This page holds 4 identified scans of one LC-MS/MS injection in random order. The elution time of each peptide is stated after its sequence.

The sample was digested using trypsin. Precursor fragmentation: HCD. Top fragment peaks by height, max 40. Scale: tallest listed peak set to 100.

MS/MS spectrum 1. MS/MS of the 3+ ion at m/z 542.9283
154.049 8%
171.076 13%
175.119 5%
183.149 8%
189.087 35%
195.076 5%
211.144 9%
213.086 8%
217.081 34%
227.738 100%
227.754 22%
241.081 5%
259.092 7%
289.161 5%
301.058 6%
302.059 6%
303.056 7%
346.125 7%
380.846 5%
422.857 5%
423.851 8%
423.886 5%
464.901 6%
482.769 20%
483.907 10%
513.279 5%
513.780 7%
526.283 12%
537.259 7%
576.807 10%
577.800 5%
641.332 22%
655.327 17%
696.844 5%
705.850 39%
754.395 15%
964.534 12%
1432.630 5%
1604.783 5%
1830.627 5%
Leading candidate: SEEETSPLVTHQNR
Est. probability: 99%
Peak annotations: y1 +R 175.119, y2 +N 289.161, y5 +THQ 655.327, y6 +V 754.395, y8 +PL 964.534, y8^2+ 482.769, y9^2+ +S 526.283, y10^2+ +T 576.807, y11^2+ +E 641.332, y12^2+ +E 705.850, b2 +SE 217.081, b3 +E 346.125, y12-H2O^2+ 696.844, a2 189.087, precursor-NH3^3+ 537.259, internal PL-CO 183.149, internal PL 211.144, internal EE-H2O 241.081, internal EE 259.092
Retention time: 20.8 min

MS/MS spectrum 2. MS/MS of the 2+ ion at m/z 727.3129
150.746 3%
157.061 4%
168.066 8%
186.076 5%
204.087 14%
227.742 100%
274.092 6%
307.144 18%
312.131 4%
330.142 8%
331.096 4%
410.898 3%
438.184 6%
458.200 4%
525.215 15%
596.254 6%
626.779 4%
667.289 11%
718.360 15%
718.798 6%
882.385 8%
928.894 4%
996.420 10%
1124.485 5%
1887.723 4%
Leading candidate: NSQQNSQAASMC(cam)K
Est. probability: 99%
Peak annotations: y2 +C(cam)K 307.144, y3 +M 438.184, y4 +S 525.215, y5 +A 596.254, y6 +A 667.289, y8 +SQ 882.385, y9 +N 996.420, y10 +Q 1124.485, y11^2+ +Q 626.779, b3 +NSQ 330.142, b4 +Q 458.200, b3-H2O 312.131, precursor-NH3^2+ 718.798
Retention time: 15.9 min

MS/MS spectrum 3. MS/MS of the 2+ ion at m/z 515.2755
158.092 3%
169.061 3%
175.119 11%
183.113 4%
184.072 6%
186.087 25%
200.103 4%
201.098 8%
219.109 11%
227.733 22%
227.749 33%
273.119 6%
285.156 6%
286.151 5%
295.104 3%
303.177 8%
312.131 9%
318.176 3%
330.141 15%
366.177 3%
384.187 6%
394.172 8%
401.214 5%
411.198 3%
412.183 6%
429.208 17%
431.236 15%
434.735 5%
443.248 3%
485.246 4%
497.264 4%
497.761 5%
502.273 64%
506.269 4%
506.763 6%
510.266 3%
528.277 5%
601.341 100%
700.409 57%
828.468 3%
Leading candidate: GSGQVVAQQR
Est. probability: 99%
Peak annotations: y1 +R 175.119, y2 +Q 303.177, y3 +Q 431.236, y4 +A 502.273, y5 +V 601.341, y6 +V 700.409, y7 +Q 828.468, y8^2+ +G 443.248, b4 330.141, b5 +V 429.208, b6 +V 528.277, y1-NH3 158.092, y2-NH3 286.151, y4-NH3 485.246, y8-NH3^2+ 434.735, b3-H2O 184.072, b4-H2O 312.131, b5-H2O 411.198, b5-NH3 412.183, b6-H2O 510.266, a5 401.214, precursor-H2O^2+ 506.269, precursor-NH3^2+ 506.763, internal GQ 186.087, internal AQ 200.103, internal SGQ 273.119, internal GQV 285.156
Retention time: 15.7 min

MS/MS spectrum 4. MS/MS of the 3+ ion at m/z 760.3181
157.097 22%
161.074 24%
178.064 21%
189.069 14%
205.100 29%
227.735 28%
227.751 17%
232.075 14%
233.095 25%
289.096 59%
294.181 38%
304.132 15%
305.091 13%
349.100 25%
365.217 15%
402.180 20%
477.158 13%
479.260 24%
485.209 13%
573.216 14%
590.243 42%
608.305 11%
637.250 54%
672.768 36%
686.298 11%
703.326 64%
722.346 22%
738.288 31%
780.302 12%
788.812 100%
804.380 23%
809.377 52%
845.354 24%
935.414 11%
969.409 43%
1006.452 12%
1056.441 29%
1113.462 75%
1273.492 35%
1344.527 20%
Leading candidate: GMC(cam)QLITMAC(cam)GSC(cam)SNENAFK
Est. probability: 99%
Peak annotations: y2 +FK 294.181, y3 +A 365.217, y4 +N 479.260, y5 +E 608.305, y6 +N 722.346, y7 +S 809.377, y8 +C(cam) 969.409, y8^2+ 485.209, y9 +S 1056.441, y10 +G 1113.462, y11 +C(cam) 1273.492, y11^2+ 637.250, y12 +A 1344.527, y12^2+ 672.768, y13^2+ +M 738.288, y14^2+ +T 788.812, y15^2+ +I 845.354, b2 +GM 189.069, b3 +C(cam) 349.100, b4 +Q 477.158, b5 +L 590.243, b6 +I 703.326, b7 +T 804.380, b8 +M 935.414, b9 +A 1006.452, y14-NH3^2+ 780.302, b5-NH3 573.216, b6-NH3 686.298, a2 161.074, internal TM-CO 205.100, internal AC(cam) 232.075, internal TM 233.095, internal C(cam)Q 289.096, internal TMA 304.132, internal C(cam)GS 305.091, internal C(cam)QL 402.180
Retention time: 37.2 min